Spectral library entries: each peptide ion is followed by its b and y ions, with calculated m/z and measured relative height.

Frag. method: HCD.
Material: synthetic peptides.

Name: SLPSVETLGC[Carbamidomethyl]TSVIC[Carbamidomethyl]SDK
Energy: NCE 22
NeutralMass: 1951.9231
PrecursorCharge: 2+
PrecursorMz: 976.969
Mass & abundance & Annotation \\
201.12 & 1 & b2 \\
349.17 & 2 & y3 \\
484.28 & 2 & b5 \\
509.20 & 7 & y4 \\
613.32 & 2 & b6 \\
622.29 & 6 & y5 \\
714.37 & 2 & b7 \\
721.35 & 1 & y6 \\
808.39 & 2 & y7 \\
827.45 & 4 & b8 \\
876.91 & 100 & y16²⁺ \\
884.47 & 1 & b9 \\
909.43 & 3 & y8 \\
1044.50 & 1 & b10 \\
1069.47 & 5 & y9 \\
1126.49 & 23 & y10 \\
1239.57 & 5 & y11 \\
1340.62 & 7 & y12 \\
1444.74 & 2 & b14 \\
1469.66 & 8 & y13 \\
1752.81 & 1 & y16 \\
//

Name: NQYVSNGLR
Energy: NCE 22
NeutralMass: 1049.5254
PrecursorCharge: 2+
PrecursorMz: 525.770
Mass & abundance & Annotation \\
175.12 & 4 & y1 \\
243.11 & 72 & b2 \\
288.20 & 1 & y2 \\
345.22 & 4 & y3 \\
404.72 & 1 & y7²⁺ \\
406.17 & 29 & b3 \\
459.27 & 6 & y4 \\
468.75 & 6 & y8²⁺ \\
505.24 & 11 & b4 \\
546.30 & 46 & y5 \\
592.27 & 1 & b5 \\
645.37 & 49 & y6 \\
808.43 & 100 & y7 \\
//

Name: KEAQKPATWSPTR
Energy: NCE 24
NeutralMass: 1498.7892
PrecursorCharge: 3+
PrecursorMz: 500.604
Mass & abundance & Annotation \\
175.12 & 4 & y1 \\
258.14 & 4 & b2 \\
323.67 & 4 & y5²⁺ \\
329.18 & 2 & b3 \\
341.70 & 4 & b6²⁺ \\
373.22 & 21 & y3 \\
377.22 & 9 & b7²⁺ \\
427.74 & 6 & b8²⁺ \\
457.24 & 9 & b4 \\
458.24 & 30 & y8²⁺ \\
460.25 & 38 & y4 \\
520.78 & 9 & b9²⁺ \\
522.29 & 11 & y9²⁺ \\
564.30 & 6 & b10²⁺ \\
585.34 & 15 & b5 \\
612.82 & 4 & b11²⁺ \\
621.83 & 49 & y11²⁺ \\
646.33 & 30 & y5 \\
663.35 & 4 & b12²⁺ \\
686.35 & 100 & y12²⁺ \\
747.38 & 19 & y6 \\
753.43 & 4 & b7 \\
818.42 & 6 & y7 \\
854.47 & 2 & b8 \\
915.47 & 26 & y8 \\
//

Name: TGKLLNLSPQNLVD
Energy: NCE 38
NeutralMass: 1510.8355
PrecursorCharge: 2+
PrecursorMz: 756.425
Mass & abundance & Annotation \\
134.04 & 6 & y1 \\
159.08 & 7 & b2 \\
233.11 & 49 & y2 \\
287.17 & 41 & b3 \\
346.20 & 2 & y3 \\
370.74 & 5 & b7²⁺ \\
400.26 & 100 & b4 \\
414.25 & 8 & b8²⁺ \\
462.78 & 10 & b9²⁺ \\
513.34 & 77 & b5 \\
526.81 & 7 & b10²⁺ \\
583.83 & 16 & b11²⁺ \\
627.38 & 34 & b6 \\
640.37 & 12 & b12²⁺ \\
685.35 & 19 & y6 \\
740.47 & 51 & b7 \\
772.38 & 2 & y7 \\
827.50 & 96 & b8 \\
924.55 & 5 & b9 \\
1052.61 & 23 & b10 \\
1166.65 & 34 & b11 \\
1279.74 & 5 & b12 \\
//

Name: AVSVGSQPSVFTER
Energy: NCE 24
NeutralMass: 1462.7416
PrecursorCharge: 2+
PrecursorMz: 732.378
Mass & abundance & Annotation \\
171.11 & 9 & b2 \\
175.12 & 3 & y1 \\
258.14 & 11 & b3 \\
304.16 & 2 & y2 \\
357.21 & 4 & b4 \\
405.21 & 4 & y3 \\
414.23 & 3 & b5 \\
418.22 & 1 & y7²⁺ \\
501.27 & 2 & b6 \\
552.28 & 9 & y4 \\
554.28 & 3 & y10²⁺ \\
603.81 & 10 & y11²⁺ \\
629.33 & 9 & b7 \\
647.33 & 20 & y12²⁺ \\
726.38 & 1 & b8 \\
738.38 & 2 & y6 \\
835.43 & 100 & y7 \\
912.48 & 1 & b10 \\
963.49 & 14 & y8 \\
1050.52 & 15 & y9 \\
1059.55 & 1 & b11 \\
1107.54 & 57 & y10 \\
1206.61 & 8 & y11 \\
1293.64 & 11 & y12 \\
//

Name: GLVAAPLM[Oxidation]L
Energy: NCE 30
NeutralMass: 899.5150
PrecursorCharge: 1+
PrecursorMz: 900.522
Mass & abundance & Annotation \\
171.11 & 3 & b2 \\
270.18 & 11 & b3 \\
279.14 & 41 & y2 \\
341.22 & 13 & b4 \\
392.22 & 8 & y3 \\
412.26 & 8 & b5 \\
489.27 & 100 & y4 \\
509.31 & 4 & b6 \\
560.31 & 20 & y5 \\
622.39 & 3 & b7 \\
631.35 & 1 & y6 \\
769.43 & 2 & b8 \\
//

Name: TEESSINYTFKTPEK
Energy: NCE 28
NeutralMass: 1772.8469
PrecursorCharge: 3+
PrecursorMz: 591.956
Mass & abundance & Annotation \\
147.11 & 6 & y1 \\
231.10 & 57 & b2 \\
360.14 & 7 & b3 \\
373.21 & 16 & y3 \\
425.74 & 1 & y7²⁺ \\
447.17 & 1 & b4 \\
474.26 & 9 & y4 \\
507.27 & 3 & y8²⁺ \\
564.29 & 14 & y9²⁺ \\
602.35 & 5 & y5 \\
620.83 & 12 & y10²⁺ \\
664.35 & 18 & y11²⁺ \\
707.86 & 46 & y12²⁺ \\
749.42 & 9 & y6 \\
761.33 & 1 & b7 \\
772.39 & 100 & y13²⁺ \\
836.91 & 12 & y14²⁺ \\
850.47 & 13 & y7 \\
1013.53 & 8 & y8 \\
1127.57 & 12 & y9 \\
1327.69 & 1 & y11 \\
//

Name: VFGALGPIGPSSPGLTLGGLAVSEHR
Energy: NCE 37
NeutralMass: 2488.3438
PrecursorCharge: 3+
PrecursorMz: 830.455
Mass & abundance & Annotation \\
175.12 & 36 & y1 \\
247.14 & 32 & b2 \\
304.17 & 90 & b3 \\
312.18 & 63 & y2 \\
314.16 & 2 & y5²⁺ \\
349.68 & 3 & y6²⁺ \\
375.20 & 30 & b4 \\
434.74 & 1 & y8²⁺ \\
441.22 & 8 & y3 \\
463.25 & 4 & y9²⁺ \\
488.29 & 8 & b5 \\
519.79 & 3 & y10²⁺ \\
528.25 & 44 & y4 \\
545.31 & 9 & b6 \\
570.31 & 3 & y11²⁺ \\
626.85 & 1 & y12²⁺ \\
627.32 & 32 & y5 \\
642.36 & 4 & b7 \\
655.36 & 1 & y13²⁺ \\
698.36 & 50 & y6 \\
703.89 & 23 & y14²⁺ \\
747.41 & 5 & y15²⁺ \\
755.45 & 7 & b8 \\
811.44 & 13 & y7 \\
812.47 & 9 & b9 \\
839.45 & 7 & y17²⁺ \\
867.96 & 11 & y18²⁺ \\
868.46 & 40 & y8 \\
924.50 & 2 & y19²⁺ \\
925.48 & 100 & y9 \\
973.03 & 5 & y20²⁺ \\
996.55 & 1 & b11 \\
1001.54 & 5 & y21²⁺ \\
1038.57 & 37 & y10 \\
1083.58 & 3 & b12 \\
1139.62 & 37 & y11 \\
1237.66 & 3 & b14 \\
1252.70 & 6 & y12 \\
1309.72 & 9 & y13 \\
1406.78 & 45 & y14 \\
1493.81 & 7 & y15 \\
1580.84 & 4 & y16 \\
1677.89 & 5 & y17 \\
1678.92 & 5 & b19 \\
1734.91 & 6 & y18 \\
1848.00 & 1 & y19 \\
//

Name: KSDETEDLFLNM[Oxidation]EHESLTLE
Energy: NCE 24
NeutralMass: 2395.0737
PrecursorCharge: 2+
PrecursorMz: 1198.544
Mass & abundance & Annotation \\
331.16 & 27 & b3 \\
460.20 & 9 & b4 \\
690.29 & 18 & b6 \\
805.32 & 64 & b7 \\
828.41 & 18 & y7 \\
917.89 & 36 & b15²⁺ \\
918.41 & 64 & b8 \\
961.41 & 27 & b16²⁺ \\
1017.95 & 73 & b17²⁺ \\
1065.47 & 36 & b9 \\
1068.48 & 73 & b18²⁺ \\
1125.02 & 100 & b19²⁺ \\
1134.50 & 9 & y19²⁺ \\
1178.56 & 36 & b10 \\
1218.53 & 27 & y10 \\
1331.61 & 18 & y11 \\
//

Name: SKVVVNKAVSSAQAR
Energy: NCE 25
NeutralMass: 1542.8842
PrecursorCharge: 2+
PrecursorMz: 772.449
Mass & abundance & Annotation \\
175.12 & 9 & y1 \\
216.13 & 23 & b2 \\
246.16 & 5 & y2 \\
315.20 & 28 & b3 \\
374.21 & 6 & y3 \\
414.27 & 46 & b4 \\
445.25 & 7 & y4 \\
513.34 & 44 & b5 \\
532.28 & 11 & y5 \\
565.82 & 9 & y11²⁺ \\
615.35 & 51 & y12²⁺ \\
619.32 & 44 & y6 \\
627.38 & 11 & b6 \\
664.89 & 77 & y13²⁺ \\
718.38 & 44 & y7 \\
728.93 & 8 & y14²⁺ \\
755.48 & 50 & b7 \\
789.42 & 100 & y8 \\
826.51 & 18 & b8 \\
917.52 & 39 & y9 \\
925.58 & 27 & b9 \\
1012.61 & 8 & b10 \\
1031.56 & 82 & y10 \\
1099.65 & 5 & b11 \\
1130.63 & 66 & y11 \\
1229.70 & 27 & y12 \\
1328.76 & 7 & y13 \\
//

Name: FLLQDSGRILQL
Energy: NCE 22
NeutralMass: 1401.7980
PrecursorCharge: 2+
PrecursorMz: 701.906
Mass & abundance & Annotation \\
132.10 & 15 & y1 \\
260.16 & 33 & y2 \\
261.16 & 63 & b2 \\
373.24 & 11 & y3 \\
374.24 & 33 & b3 \\
502.30 & 19 & b4 \\
515.29 & 15 & y9²⁺ \\
515.79 & 11 & b9²⁺ \\
571.83 & 63 & y10²⁺ \\
572.33 & 41 & b10²⁺ \\
636.36 & 100 & b11²⁺ \\
699.45 & 15 & y6 \\
786.48 & 15 & y7 \\
901.51 & 81 & y8 \\
917.48 & 11 & b8 \\
1029.57 & 63 & y9 \\
1030.57 & 30 & b9 \\
1142.65 & 37 & y10 \\
1143.65 & 74 & b10 \\
//

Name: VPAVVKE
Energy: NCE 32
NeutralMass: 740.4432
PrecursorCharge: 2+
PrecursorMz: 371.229
Mass & abundance & Annotation \\
148.06 & 30 & y1 \\
197.13 & 11 & b2 \\
268.17 & 81 & b3 \\
276.16 & 64 & y2 \\
321.69 & 100 & y6²⁺ \\
367.23 & 29 & b4 \\
375.22 & 34 & y3 \\
474.29 & 28 & y4 \\
545.33 & 54 & y5 \\
642.38 & 21 & y6 \\
//